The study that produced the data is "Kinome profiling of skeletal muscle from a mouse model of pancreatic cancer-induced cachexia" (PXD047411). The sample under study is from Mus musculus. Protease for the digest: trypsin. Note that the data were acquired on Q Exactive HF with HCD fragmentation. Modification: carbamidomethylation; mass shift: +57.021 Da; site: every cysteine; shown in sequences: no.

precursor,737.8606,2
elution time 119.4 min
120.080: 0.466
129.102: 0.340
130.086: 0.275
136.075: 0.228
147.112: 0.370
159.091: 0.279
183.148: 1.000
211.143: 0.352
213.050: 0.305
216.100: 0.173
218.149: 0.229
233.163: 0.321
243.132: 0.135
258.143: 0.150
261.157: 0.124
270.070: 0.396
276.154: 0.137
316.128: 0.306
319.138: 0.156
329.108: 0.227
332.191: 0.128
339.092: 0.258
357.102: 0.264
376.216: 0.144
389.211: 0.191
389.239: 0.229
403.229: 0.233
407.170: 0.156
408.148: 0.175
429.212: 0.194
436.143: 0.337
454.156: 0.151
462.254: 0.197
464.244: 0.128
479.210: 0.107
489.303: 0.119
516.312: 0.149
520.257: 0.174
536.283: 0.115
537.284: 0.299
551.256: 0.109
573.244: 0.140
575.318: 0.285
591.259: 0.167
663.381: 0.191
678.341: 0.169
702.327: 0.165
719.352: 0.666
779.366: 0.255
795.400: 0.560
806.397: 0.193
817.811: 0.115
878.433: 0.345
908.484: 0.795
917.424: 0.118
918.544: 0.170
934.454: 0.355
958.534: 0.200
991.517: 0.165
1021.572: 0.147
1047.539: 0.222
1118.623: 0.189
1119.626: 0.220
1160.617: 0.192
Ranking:
- DN[Ammonia-loss]GSPILGYWLEK (confidence 0.75)
- something else (confidence 0.25)
Precursor neutral mass: 1473.707 Da
Fragment matches: 129.10 (y1-H2O), 130.09 (y1-NH3), 136.08 (Y immonium), 147.11 (y1), 159.09 (W immonium), 213.05 (b2), 258.14 (y2-H2O), 270.07 (b3), 276.15 (y2), 329.11 (a4), 339.09 (b4-H2O), 357.10 (b4), 389.24 (y3), 407.17 (int. GYW), 429.21 (int. WLE), 436.14 (b5-H2O), 454.16 (b5), 520.26 (int. LGYW), 575.32 (y4), 795.40 (y6), 908.48 (y7), 1021.57 (y8), 1118.62 (y9), 1119.63 (y9 isotope)